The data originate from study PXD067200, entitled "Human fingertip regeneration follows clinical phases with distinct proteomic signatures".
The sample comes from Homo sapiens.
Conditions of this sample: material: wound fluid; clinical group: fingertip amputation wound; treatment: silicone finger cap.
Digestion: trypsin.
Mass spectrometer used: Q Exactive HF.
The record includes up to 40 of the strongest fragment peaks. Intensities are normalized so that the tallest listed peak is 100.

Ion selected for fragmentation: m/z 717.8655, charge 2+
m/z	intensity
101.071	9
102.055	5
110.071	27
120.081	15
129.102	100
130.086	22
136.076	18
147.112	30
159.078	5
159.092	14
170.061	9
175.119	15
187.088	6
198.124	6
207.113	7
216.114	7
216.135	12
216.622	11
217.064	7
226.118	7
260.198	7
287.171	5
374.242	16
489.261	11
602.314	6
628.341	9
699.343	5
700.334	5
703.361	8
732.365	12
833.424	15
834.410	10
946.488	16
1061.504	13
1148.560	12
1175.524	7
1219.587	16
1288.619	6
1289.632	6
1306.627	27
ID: KSASDLTWD(+57.02)NLK
Estimated confidence: 0.70
Competing matches: another sequence or form - 0.30
Neutral mass: 1433.716 Da
Assigned peaks:
129.102  y1-H2O
147.112  y1
1306.627  y11
130.086  y1-NH3
374.242  y3
1219.587  y10
946.488  y7
833.424  y6
159.092  Imm-W
1061.504  b9
216.135  b2
1148.560  y9
732.365  y5
703.361  b7
260.198  y2
1175.524  b10
198.124  b2-H2O
602.314  b6
1289.632  b11 isotope
1288.619  b11
287.171  b3
159.078  int. SA